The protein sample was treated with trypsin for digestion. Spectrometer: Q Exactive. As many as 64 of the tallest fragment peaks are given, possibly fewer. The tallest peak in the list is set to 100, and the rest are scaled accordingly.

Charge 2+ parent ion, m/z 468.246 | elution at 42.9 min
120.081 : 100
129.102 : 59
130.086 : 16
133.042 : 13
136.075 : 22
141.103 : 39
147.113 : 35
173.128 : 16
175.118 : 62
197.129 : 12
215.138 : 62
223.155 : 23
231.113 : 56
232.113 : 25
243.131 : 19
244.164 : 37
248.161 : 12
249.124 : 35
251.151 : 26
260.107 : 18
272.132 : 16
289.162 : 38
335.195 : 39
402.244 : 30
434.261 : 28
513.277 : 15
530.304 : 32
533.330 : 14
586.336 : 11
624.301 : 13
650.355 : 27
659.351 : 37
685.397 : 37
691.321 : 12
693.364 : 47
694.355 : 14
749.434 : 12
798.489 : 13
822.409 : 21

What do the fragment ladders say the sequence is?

The precursor ion at m/z 468.246 carries charge 2+, so its neutral mass is 934.477 Da.

From the C-terminus, the y series, with water plus one proton (19.018) as its origin:
y1 147.113: +128.095 = K
y2 248.161: +101.048 = T
y3 335.195: +87.034 = S
y4 434.261: +99.066 = V
y5 533.330: +99.069 = V
y6 693.364: +160.034 = C(+57.02)
y7 822.409: +129.045 = E
Between the last y ion and the whole peptide (MH+): 113.08 = L/I

Peptide matched to the spectrum: LEC[Carbamidomethyl]VVSTK, computed mass 934.479 Da. Caveat: nothing in these steps tells L from I.

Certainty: firm, 99%
Peak annotations:
129.102,y1-H2O
130.086,y1-NH3
133.042,Imm-C(cam)
147.113,y1
215.138,a2
243.131,b2
248.161,y2
335.195,y3
434.261,y4
533.330,y5
693.364,y6
822.409,y7